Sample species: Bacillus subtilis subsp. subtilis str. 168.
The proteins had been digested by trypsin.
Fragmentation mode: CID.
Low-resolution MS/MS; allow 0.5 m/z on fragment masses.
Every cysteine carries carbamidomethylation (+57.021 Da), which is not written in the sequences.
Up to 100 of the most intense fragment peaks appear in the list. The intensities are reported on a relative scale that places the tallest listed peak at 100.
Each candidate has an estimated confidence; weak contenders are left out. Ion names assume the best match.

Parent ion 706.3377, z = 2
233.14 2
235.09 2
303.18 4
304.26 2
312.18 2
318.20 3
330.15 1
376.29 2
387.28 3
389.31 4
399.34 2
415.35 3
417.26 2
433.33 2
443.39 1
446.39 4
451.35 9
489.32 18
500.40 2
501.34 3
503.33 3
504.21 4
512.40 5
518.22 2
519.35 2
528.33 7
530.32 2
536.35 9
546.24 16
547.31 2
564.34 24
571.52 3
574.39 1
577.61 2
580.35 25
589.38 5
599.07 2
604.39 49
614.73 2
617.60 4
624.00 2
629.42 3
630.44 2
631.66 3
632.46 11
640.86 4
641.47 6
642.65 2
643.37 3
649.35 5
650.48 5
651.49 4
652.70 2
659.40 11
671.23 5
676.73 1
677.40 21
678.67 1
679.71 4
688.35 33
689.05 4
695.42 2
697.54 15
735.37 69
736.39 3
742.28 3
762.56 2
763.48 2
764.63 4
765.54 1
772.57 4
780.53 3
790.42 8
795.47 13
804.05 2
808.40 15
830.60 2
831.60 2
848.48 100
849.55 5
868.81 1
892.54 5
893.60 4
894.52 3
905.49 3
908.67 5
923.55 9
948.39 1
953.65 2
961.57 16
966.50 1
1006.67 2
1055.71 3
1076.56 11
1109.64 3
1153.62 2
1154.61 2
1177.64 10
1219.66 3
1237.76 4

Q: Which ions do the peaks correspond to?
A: y6 (848.48); y5 (735.37); y4 (604.39); y9-H2O++ (580.35); b5 (564.34); b6 (677.40); y3 (489.32); y7 (961.57); b5-H2O (546.24); precursor-H2O++ (697.54); b7 (808.40); y8 (1076.56); b6-H2O (659.40); y9 (1177.64); a5 (536.35); b8 (923.55); b4 (451.35); b7-H2O (790.42); y9++ (589.38); y6 iso1 (849.55); b10 (1237.76); y2 (303.18); b9 (1109.64); b3-H2O (318.20); b10-H2O (1219.66); b8-H2O (905.49); y5 iso1 (736.39); b2 (235.09); b4-H2O (433.33); b5-H2O iso1 (547.31)

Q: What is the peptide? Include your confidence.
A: FSTDILMDWQR
Match confidence: 99%
Other contenders: -